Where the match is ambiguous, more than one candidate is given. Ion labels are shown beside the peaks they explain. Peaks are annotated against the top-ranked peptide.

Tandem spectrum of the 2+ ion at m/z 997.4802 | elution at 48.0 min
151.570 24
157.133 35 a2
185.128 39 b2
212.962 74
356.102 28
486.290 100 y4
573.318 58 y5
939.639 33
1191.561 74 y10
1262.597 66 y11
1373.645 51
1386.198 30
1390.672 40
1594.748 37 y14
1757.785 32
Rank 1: ALSQGFQASW[+31.9898]NQASPEIK
Assignment confidence: 0.35
Precursor neutral mass: 1992.946 Da

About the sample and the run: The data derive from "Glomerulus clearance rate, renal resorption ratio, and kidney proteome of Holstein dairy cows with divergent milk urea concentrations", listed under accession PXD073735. Biological source: Bos taurus. Recorded for this sample: strain: German Holstein; material: kidney cortex and medulla; medium: total mixed ration, 15% crude protein. The enzyme used for digestion was trypsin. Instrument used: Q Exactive HF.